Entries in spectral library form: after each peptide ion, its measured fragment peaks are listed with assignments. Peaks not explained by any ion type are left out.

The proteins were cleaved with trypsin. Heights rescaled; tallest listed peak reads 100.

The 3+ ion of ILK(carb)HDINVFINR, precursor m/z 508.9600
120.081	100	immonium F
158.092	9	y1-17
175.119	58	y1
186.123	10	internal-NV-28
199.181	36	a2
201.123	29	internal-DI-28
214.118	8	internal-NV
227.175	11	b2
229.118	16	internal-DI
253.093	18	internal-HD
272.135	21	y2-17
289.163	29	y2
385.220	8	y3-17
402.246	57	y3
480.217	9	internal-HDIN
537.278	7	internal-LK(carb)HD
549.314	90	y4
564.302	15	y9^2+
633.332	10	b5-17
648.383	20	y5
650.361	12	b5
762.427	25	y6
860.463	9	b7-17
875.507	9	y7
877.487	7	b7
990.536	16	y8
Estimated confidence: 0.90

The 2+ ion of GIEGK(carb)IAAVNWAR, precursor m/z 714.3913
143.118	56	a2
159.091	4	immonium W
169.061	4	internal-EG-18
171.113	31	b2
175.119	25	y1
187.071	4	internal-EG
229.130	8	y2-17
246.156	8	y2
300.156	8	b3
340.162	10	internal-EGK(carb)-18
357.175	4	b4
358.172	9	internal-EGK(carb)
432.236	6	y3
511.251	8	b5-17
529.254	3	y4-17
546.278	20	y4
645.346	20	y5
716.383	46	y6
787.420	100	y7
900.504	73	y8
1111.600	12	y10-17
1128.629	10	y10
1240.638	5	y11-17
Estimated confidence: 0.90